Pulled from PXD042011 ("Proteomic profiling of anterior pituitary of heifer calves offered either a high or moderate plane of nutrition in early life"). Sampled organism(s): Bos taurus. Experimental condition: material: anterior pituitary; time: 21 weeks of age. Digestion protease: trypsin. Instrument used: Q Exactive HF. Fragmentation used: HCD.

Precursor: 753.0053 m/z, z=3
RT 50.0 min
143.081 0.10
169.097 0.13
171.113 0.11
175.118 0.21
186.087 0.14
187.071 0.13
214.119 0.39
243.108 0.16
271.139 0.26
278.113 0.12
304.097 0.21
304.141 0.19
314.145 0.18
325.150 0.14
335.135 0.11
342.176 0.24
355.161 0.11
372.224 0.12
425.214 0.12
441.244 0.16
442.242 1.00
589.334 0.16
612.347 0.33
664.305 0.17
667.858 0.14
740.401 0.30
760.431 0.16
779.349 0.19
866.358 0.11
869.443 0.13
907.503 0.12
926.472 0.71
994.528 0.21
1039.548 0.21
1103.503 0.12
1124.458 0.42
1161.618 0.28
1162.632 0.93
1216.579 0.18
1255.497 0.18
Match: AAQVAVANYNMGSNSDYYYR (very likely)
Mods: none
Formula: C98H141N27O33S
Monoisotopic mass: 2255.9906 Da
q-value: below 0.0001
Protein's organism: Bos taurus
Order not shown by the fragments: V4-A5, V6-N10, G12-N14, S15-D16
Fragment matches:
175.118: y1
664.305: y4
866.358: y6
1124.458: y9
1255.497: y10
143.081: b2
271.139: b3
441.244: b5